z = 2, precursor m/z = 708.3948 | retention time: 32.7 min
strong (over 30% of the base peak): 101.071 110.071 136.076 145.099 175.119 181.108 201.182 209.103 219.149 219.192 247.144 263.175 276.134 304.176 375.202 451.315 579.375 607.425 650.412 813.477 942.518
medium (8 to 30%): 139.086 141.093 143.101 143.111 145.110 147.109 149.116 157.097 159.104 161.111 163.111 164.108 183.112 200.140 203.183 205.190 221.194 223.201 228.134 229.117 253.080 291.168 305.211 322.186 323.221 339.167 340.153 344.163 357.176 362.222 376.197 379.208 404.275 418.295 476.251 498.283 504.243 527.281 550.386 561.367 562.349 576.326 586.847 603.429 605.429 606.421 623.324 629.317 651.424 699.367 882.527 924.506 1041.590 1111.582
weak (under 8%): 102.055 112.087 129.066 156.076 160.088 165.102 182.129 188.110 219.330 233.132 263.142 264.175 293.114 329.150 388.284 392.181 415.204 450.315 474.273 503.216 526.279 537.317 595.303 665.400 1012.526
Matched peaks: y1 = 451.315, y2 = 579.375, y3 = 650.412, y4 = 813.477, y5 = 942.518, y6 = 1041.590, b2 = 247.144, b3 = 375.202, b4 = 474.273, y2-H2O = 561.367, y2-NH3 = 562.349, y5-H2O = 924.506, y7-H2O^2 = 576.326, a2 = 219.149, int. QVE-H2O = 339.167, int. QVE = 357.176, int. VEY = 392.181, int. FQVE = 504.243, imm(Q) = 101.071, imm(E) = 102.055, imm(Y) = 136.076, tag ion = 305.211
Top hit: VFQVEYAQK(+304.21) (prob. 0.99)
Modifications: an iTRAQ 8-plex tag on K9
Elemental formula: C59[13C]7H102N15[15N]O18
Theoretical neutral mass: 1414.7763 Da
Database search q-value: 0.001
Species: Penaeus vannamei

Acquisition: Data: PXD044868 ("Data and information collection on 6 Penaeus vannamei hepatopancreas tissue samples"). This one is from Penaeus vannamei. Sample details: material: hepatopancreas; treatment: white spot syndrome virus infection; time: 12 h post infection. Proteolytic enzyme: trypsin. Recorded on Q Exactive HF.